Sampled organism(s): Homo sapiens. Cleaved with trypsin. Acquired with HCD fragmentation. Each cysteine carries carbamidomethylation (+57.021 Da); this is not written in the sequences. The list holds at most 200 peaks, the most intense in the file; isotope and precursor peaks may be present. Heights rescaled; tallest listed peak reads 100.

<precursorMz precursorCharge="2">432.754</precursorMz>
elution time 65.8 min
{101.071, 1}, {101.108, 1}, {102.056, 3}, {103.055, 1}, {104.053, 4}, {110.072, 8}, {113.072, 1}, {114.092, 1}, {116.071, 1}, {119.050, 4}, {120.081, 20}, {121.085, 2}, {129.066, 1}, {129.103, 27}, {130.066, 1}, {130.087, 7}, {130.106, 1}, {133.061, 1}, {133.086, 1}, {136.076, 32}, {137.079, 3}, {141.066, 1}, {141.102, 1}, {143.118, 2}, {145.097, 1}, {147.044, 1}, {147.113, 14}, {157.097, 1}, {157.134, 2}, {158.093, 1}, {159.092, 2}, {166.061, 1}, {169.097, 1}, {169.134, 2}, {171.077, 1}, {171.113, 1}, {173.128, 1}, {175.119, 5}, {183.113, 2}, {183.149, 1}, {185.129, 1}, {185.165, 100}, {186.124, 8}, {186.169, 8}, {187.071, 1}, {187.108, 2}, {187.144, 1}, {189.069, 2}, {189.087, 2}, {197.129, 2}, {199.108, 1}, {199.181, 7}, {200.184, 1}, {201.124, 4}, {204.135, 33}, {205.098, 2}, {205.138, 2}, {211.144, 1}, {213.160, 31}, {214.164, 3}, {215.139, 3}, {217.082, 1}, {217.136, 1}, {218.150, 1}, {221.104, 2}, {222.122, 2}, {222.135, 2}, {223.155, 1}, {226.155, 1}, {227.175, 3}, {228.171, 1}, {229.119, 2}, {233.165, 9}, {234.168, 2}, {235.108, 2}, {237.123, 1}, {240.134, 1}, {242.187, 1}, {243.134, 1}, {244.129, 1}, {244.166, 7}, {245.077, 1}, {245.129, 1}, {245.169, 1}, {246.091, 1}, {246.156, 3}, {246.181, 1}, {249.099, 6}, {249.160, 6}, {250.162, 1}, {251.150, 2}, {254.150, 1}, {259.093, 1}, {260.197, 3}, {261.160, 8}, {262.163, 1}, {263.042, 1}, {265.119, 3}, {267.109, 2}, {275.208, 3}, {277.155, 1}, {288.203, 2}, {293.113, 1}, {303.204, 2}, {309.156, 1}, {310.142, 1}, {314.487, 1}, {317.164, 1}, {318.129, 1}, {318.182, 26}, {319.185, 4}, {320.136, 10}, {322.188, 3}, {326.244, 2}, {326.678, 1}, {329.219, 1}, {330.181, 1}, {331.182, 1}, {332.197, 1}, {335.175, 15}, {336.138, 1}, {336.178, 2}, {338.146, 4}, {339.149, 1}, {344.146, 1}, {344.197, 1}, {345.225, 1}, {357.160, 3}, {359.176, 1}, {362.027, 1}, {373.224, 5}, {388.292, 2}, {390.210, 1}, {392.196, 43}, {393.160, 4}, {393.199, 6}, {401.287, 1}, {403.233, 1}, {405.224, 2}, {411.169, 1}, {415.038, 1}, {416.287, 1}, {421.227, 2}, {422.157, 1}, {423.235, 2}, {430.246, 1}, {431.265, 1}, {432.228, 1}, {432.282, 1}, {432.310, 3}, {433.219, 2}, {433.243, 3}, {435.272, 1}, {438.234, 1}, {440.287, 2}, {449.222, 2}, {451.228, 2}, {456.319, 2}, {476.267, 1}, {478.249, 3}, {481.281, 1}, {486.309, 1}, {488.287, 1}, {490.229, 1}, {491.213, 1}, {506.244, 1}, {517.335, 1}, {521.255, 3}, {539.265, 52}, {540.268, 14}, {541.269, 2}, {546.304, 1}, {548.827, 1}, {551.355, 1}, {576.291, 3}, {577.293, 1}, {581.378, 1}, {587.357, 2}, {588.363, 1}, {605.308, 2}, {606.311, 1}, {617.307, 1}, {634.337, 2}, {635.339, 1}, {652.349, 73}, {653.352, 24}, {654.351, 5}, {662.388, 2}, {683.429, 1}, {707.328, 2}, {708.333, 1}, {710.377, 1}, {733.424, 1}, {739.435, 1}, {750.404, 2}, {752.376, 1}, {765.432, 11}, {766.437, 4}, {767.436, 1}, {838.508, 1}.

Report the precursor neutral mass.
Using (m/z − 1.00728) × 2, the mass is 863.493 Da.

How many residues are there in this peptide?
It has 8 residues.

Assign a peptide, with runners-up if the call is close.
VIIFGMGK
Estimated confidence: 99%

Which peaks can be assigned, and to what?
y1 147.113; y2 204.135; y3 335.175; y4 392.196; y5 539.265; y6 652.349; y6²⁺ 326.678; y7 765.432; b2 213.160; b3 326.244; y1-H2O 129.103; y1-NH3 130.087; y2-H2O 186.124; y2-NH3 187.108; y3-H2O 317.164; a2 185.165; internal GM 189.069; internal II-CO 199.181; internal FG 205.098; internal II 227.175; internal IF-CO 233.165; internal GMG 246.091; internal IF 261.160; internal IFG 318.182; internal FGM 336.138; internal FGMG 393.160; internal IIFG 431.265; internal IFGM 449.222; K immonium 101.108; M immonium 104.053; F immonium 120.081; F immonium M+1 121.085; y1-H2O M+1 130.106; a2 M+1 186.169; internal II-CO M+1 200.184; y2 M+1 205.138; b2 M+1 214.164; internal IF-CO M+1 234.168; internal IF M+1 262.163; internal IFG M+1 319.185; y3 M+1 336.178; y4 M+1 393.199; y5 M+1 540.268; y5 M+2 541.269; y6 M+1 653.352; y6 M+2 654.351; y7 M+1 766.437; y7 M+2 767.436

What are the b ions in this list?
b2 and b3.

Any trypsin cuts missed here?
Zero.

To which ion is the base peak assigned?
The m/z 185.165 peak is a2, meaning the first 2 residues (VI), charge 1+, minus CO.